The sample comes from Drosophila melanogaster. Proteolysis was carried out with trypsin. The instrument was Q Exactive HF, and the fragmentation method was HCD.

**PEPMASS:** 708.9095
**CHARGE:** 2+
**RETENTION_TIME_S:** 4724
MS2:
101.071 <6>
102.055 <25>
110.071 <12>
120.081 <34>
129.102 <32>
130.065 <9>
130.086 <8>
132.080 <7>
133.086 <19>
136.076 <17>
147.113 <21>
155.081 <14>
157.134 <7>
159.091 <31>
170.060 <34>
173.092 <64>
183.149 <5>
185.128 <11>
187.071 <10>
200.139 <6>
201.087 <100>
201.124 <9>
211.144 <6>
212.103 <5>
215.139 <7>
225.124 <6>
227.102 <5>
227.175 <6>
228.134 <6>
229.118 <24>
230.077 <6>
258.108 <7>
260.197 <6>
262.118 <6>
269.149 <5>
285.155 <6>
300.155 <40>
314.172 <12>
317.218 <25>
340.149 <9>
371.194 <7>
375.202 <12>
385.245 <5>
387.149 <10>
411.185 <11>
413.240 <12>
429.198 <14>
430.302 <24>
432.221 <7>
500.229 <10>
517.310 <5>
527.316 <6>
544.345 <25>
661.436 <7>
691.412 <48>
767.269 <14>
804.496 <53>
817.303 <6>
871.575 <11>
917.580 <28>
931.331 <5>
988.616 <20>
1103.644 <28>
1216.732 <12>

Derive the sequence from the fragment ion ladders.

With a charge of 2+, the precursor at m/z 708.9095 amounts to 1415.804 Da as a neutral molecule.

The y series goes from the C-terminus, and its starting value is water plus a proton (19.018):
y1 147.113: +128.095 = K
y2 260.197: +113.084 = L/I
y3 317.218: +57.021 = G
y4 430.302: +113.084 = L/I
y5 544.345: +114.043 = N
y6 691.412: +147.067 = F
y7 804.496: +113.084 = L/I
y8 917.580: +113.084 = L/I
y9 988.616: +71.036 = A
y10 1103.644: +115.028 = D
y11 1216.732: +113.088 = L/I
Intact peptide (MH+) less the final y ion: 200.08 = a gap, perhaps A + E, or C + P

For the b series, read from the N-terminus and start from a proton (1.007):
b2 201.087: +200.080 = a gap, perhaps A + E, or C + P
b3 314.172: +113.085 = L/I
b4 429.198: +115.026 = D

So far the sequence reads (200.080 Da)LDALLFNLGLK, with masses in place of the unread parts. Read L as L or I.

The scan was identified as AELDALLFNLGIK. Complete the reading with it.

AE accounts for the 200.080 gap (calc. 200.080).
Peptide mass: 1415.802 Da (calculated).

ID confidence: 0.99
Marked peaks: 201.087 is b2, 173.092 is a2, 804.496 is y7, 691.412 is y6, 300.155 is int LDA, 120.081 is imm F, 129.102 is y1-H2O, 1103.644 is y10, 917.580 is y8, 544.345 is y5, 317.218 is y3, 102.055 is imm E, 229.118 is int LD, 430.302 is y4, 147.113 is y1, 988.616 is y9, 429.198 is b4, 375.202 is int LFN, 413.240 is int LDAL, 1216.732 is y11, 314.172 is b3, 411.185 is b4-H2O, 185.128 is int AL, 187.071 is int DA, 201.124 is int LD-CO, 130.086 is y1-NH3, 432.221 is int FNLG, 157.134 is int AL-CO, 285.155 is int NLG, 262.118 is int FN, 227.175 is int LL, 200.139 is int NL-CO, 228.134 is int NL, 260.197 is y2, 527.316 is y5-NH3